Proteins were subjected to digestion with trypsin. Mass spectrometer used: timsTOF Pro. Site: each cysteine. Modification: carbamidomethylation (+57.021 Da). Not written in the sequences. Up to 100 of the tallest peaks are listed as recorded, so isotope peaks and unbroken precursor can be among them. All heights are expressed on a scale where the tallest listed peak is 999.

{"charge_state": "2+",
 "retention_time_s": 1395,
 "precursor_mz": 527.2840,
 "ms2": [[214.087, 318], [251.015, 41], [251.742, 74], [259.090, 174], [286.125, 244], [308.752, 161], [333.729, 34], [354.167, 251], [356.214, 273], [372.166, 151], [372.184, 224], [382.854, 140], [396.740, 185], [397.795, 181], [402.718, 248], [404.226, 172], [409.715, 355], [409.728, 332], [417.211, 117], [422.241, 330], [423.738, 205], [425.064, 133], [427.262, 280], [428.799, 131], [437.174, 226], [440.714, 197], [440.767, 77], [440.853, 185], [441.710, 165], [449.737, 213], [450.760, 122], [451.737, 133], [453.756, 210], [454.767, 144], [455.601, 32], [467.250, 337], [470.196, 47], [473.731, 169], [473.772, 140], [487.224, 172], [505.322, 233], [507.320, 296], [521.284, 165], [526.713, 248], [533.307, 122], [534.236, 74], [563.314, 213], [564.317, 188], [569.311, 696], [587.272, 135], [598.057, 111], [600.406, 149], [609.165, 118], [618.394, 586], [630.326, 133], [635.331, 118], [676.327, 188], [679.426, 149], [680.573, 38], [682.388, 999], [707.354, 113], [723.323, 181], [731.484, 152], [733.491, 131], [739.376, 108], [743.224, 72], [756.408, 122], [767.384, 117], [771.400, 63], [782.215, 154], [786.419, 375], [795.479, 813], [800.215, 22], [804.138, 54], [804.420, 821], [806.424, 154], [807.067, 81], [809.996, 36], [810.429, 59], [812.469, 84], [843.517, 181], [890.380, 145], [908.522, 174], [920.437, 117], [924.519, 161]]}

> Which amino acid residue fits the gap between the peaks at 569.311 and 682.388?
The residue mass of leucine or isoleucine (L/I) is 113.084, which matches the gap of 113.077.

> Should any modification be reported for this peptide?
Yes. To be listed: oxidation on M6.

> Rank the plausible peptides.
EELLFM(ox)KK
Est. probability: 99%

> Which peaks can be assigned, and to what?
422.241 [y3] | 569.311 [y4] | 682.388 [y5] | 795.479 [y6] | 924.519 [y7] | 259.090 [b2] | 618.394 [y5-CH4SO] | 453.756 [y7-H2O²⁺] | 354.167 [b3-H2O] | 467.250 [b4-H2O] | 356.214 [int ELL]

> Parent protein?
KRT18 protein (KRT18, A6H7D3), residues 220 to 227.

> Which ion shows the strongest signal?
What appears at m/z 682.388 is y5, namely the last 5 residues (LFMKK), charge 1+.

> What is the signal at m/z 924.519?
Ion y7 is the peak at m/z 924.519: the last 7 residues (ELLFMKK), charge 1+.